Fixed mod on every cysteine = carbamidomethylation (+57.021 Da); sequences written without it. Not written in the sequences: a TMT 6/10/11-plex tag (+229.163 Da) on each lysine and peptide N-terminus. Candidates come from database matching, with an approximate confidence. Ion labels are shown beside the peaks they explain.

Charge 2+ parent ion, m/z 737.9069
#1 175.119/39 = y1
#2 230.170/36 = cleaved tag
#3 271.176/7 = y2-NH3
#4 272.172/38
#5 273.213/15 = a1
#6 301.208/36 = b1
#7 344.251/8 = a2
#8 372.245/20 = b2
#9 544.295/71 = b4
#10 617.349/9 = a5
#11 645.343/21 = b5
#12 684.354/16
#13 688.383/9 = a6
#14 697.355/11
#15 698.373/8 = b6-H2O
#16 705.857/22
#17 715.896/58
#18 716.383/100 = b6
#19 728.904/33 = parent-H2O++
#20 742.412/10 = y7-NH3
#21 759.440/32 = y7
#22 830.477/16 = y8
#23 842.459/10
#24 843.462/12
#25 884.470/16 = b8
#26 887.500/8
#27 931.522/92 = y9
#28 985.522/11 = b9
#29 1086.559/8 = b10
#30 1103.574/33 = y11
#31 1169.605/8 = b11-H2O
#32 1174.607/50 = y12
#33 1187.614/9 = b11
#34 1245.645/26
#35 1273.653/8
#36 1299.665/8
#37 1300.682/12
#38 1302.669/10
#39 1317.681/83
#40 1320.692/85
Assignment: AAGDTAPATTTLR [99%]
Theoretical neutral mass: 1473.7990 Da | Bond coverage: 10 of 12 | Source protein: Uncharacterized protein (CHLRE_17g703750v5, A0A2K3CP38) | Location: 1220-1232 | Organism: Chlamydomonas reinhardtii

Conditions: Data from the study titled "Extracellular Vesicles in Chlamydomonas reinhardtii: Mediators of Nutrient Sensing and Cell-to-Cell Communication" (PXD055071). Organism(s): Chlamydomonas reinhardtii. The sample: material: extracellular vesicles from culture medium. Digested with trypsin. Run on Orbitrap Fusion, fragmented with HCD.